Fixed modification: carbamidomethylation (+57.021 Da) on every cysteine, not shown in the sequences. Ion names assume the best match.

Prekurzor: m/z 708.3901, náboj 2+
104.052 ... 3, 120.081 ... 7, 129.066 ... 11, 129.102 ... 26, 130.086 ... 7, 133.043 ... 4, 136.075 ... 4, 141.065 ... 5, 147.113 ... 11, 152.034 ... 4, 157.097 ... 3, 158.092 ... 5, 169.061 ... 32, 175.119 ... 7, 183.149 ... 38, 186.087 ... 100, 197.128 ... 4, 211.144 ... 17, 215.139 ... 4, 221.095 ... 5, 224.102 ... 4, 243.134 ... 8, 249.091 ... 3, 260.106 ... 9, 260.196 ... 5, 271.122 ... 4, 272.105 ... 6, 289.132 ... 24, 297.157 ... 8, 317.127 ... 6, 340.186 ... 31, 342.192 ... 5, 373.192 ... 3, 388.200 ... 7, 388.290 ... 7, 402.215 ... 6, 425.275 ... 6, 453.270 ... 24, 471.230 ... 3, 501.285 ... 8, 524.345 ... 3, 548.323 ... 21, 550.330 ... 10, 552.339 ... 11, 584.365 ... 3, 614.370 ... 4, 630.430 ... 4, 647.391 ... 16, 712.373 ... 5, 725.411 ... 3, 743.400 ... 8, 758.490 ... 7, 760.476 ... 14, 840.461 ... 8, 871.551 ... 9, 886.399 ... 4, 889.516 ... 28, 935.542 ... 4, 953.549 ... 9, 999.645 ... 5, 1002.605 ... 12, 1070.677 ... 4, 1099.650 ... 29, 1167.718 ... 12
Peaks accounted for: 147.113: y1+ +K | 260.196: y2+ +I | 388.290: y3+ +K | 548.323: y4+ +C | 647.391: y5+ +V | 760.476: y6+ +I | 889.516: y7+ +E | 1002.605: y8+ +I | 1099.650: y9+ +P | 550.330: y9++ | 186.087: b2+ +GQ | 317.127: b3+ +M | 129.102: y1-H2O+ | 130.086: y1-NH3+ | 169.061: b2-NH3+ | 158.092: a2+ | 289.132: a3+ | 183.149: int(PI-CO) | 211.144: int(PI) | 215.139: int(IE-CO) | 243.134: int(IE) | 260.106: int(QM) | 340.186: int(PIE) | 373.192: int(IVC) | 388.200: int(VCK) | 402.215: int(CKI) | 453.270: int(PIEI) | 471.230: int(MPIE) | 501.285: int(IVCK) | 552.339: int(PIEIV) | 712.373: int(PIEIVC) | 104.052: Imm-M | 133.043: Imm-C(cam)
Potential peptides:
#1 GQMPIEIVCKIK [0.99]
Elemental formula: C62H110N16O17S2
Monoisotopic mass: 1414.7676 Da
Precursor mass error: -1.4 ppm
Explained intensity: 76%
Bond coverage: 10 of 11

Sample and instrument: Frag. method: HCD. The sample consists of synthetic peptides.